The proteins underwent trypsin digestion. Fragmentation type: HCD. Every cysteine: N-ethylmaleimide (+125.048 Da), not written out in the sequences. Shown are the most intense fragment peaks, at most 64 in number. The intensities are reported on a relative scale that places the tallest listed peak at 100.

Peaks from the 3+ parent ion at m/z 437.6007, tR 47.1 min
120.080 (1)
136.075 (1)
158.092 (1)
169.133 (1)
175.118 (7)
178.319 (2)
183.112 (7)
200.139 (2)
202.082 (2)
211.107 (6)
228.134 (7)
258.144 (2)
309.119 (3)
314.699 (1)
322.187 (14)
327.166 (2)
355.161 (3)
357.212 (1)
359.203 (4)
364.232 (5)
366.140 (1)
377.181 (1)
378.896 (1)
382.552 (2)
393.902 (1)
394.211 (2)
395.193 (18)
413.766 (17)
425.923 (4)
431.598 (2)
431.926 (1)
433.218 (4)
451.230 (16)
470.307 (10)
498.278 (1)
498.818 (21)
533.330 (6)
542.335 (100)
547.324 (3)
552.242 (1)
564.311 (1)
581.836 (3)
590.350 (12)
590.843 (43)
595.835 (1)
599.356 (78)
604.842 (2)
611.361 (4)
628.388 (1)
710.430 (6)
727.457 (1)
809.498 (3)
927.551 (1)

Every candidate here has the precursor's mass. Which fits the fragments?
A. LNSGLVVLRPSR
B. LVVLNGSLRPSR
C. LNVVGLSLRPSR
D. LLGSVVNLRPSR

A

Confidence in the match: 0.99
Peak assignments:
* 542.335 = y10(2+)
* 599.356 = y11(2+)
* 590.843 = y11-17(2+)
* 498.818 = y9(2+)
* 413.766 = y7(2+)
* 590.350 = y11-18(2+)
* 470.307 = y8(2+)
* 228.134 = b2
* 175.118 = y1
* 211.107 = b2-17
* 533.330 = y10-18(2+)
* 710.430 = y6-17
* 364.232 = y6(2+)
* 611.361 = y5-17
* 359.203 = y3
* 809.498 = y7-17
* 355.161 = b4-17
* 200.139 = a2
* 258.144 = SGL internal
* 431.598 = prec-18(3+)
* 202.082 = NS internal
* 431.926 = prec-17(3+)
* 357.212 = SGLV internal
* 727.457 = y6
* 498.278 = y4-17
* 628.388 = y5
* 314.699 = y5(2+)
* 158.092 = y1-17